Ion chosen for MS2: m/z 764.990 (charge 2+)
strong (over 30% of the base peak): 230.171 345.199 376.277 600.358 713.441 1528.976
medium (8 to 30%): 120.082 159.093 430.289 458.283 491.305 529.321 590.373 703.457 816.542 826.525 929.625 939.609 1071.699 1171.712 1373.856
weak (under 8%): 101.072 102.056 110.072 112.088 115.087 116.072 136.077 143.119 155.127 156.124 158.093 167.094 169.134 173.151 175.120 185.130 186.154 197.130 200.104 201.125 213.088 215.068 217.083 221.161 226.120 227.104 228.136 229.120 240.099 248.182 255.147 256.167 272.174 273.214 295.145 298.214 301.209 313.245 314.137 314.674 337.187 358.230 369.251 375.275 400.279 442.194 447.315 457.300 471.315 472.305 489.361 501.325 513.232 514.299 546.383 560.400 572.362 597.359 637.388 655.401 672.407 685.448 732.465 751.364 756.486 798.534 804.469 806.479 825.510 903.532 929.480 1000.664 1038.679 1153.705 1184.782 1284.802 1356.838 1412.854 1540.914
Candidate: [TMT6plex]-DIAALLLVDK[TMT6plex]
Chance of being right: 99%
Other possibilities: none
Formula: C65[13C]8H127N13[15N]2O19 | Calculated monoisotopic mass: 1527.9642 Da | Explained intensity: 69% | Bond coverage: 9 of 9 | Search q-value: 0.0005 | Measured neutral mass: 1527.965 Da | Stretches of unproven order: none
Assignments: 185.130 is IA internal; 230.171 is whole tag; 256.167 is IAA internal; 298.214 is ALL internal; 345.199 is b1; 369.251 is IAAL internal; 376.277 is y1; 430.289 is a2; 458.283 is b2; 491.305 is y2; 501.325 is a3; 529.321 is b3; 572.362 is y3-H2O; 590.373 is y3; 600.358 is b4; 685.448 is y4-H2O; 703.457 is y4; 713.441 is b5; 798.534 is y5-H2O; 816.542 is y5; 826.525 is b6; 929.625 is y6; 939.609 is b7; 1000.664 is y7; 1038.679 is b8; 1071.699 is y8; 1153.705 is b9; 1184.782 is y9; 1528.976 is p

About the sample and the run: Organism of origin: Cupriavidus necator H16. Recorded for this sample: strain: H16; material: cells. The protein sample was treated with trypsin for digestion. The mass spectrometer was Q Exactive. Processing: isotope clusters collapsed and converted to charge 1; other peaks left as measured.